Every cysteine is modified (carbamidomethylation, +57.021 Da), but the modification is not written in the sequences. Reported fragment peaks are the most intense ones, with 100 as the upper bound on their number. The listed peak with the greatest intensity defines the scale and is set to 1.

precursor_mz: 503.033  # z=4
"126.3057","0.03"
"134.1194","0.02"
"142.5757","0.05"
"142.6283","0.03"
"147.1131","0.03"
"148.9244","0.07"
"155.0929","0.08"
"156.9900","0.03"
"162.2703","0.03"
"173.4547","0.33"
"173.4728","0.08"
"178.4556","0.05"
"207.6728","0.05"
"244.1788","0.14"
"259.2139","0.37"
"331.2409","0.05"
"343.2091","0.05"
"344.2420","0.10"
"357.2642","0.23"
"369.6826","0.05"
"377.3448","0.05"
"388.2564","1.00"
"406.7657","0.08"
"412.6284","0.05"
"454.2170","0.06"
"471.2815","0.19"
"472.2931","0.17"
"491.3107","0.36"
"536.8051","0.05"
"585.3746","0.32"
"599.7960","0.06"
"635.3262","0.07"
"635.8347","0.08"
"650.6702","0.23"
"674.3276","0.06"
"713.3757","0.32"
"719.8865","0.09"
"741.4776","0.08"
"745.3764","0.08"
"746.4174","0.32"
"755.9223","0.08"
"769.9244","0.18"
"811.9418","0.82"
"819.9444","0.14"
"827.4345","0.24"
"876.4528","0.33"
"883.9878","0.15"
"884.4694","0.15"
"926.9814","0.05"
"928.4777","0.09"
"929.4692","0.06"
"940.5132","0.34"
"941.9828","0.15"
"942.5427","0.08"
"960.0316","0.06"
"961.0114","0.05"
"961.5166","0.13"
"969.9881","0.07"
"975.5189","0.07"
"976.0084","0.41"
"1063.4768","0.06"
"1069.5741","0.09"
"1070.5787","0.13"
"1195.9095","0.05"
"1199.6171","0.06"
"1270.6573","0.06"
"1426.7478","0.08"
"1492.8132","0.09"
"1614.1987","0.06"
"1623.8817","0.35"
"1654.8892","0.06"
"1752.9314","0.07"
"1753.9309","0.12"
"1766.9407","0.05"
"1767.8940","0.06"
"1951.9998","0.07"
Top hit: KIEFPPPNEEARLDILK
Confidence: 99%
Could also be: nothing close
Mods: none
Molecular formula: C92H149N23O27
Theoretical neutral mass: 2008.0993 Da
Source protein: 26S proteasome regulatory subunit 8 (Psmc5, P62196)
Matched peaks: 147.11 (y1), 244.18 (z2), 259.21 (c2), 357.26 (z3), 388.26 (c3), 406.77 (z7 2+), 471.28 (z8 2+), 472.29 (z4), 585.37 (z5), 635.33 (c11 2+), 713.38 (c12 2+), 741.48 (z6), 769.92 (c13 2+), 811.94 (z14 2+), 827.43 (c14 2+), 876.45 (z15 2+), 883.99 (c15 2+), 940.51 (c8), 1069.57 (c9), 1070.58 (z9), 1623.88 (z14+H), 1752.93 (z15+H), 1753.93 (z15+H M+1), 1766.94 (c15)

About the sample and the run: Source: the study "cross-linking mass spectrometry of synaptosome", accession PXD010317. Organism: Mus musculus. Cross-linking mass spectrometry with the MS-cleavable cross-linker DSSO was used to map protein-protein interactions and complex architecture in synaptosome and microsome fractions from mouse hippocampus and cerebellum. Each preparation was fractionated by strong cation exchange and the later, higher-charged fractions were analysed by LC-MS. Sample conditions: run type: fraction series; strain: C57BL/6; material: cerebellum; extract: synaptosome fraction; treatment: DSSO cross-linking; fraction: SCX fraction 19. The sample was digested using trypsin. Spectra were recorded on LTQ Orbitrap Elite using ETD fragmentation.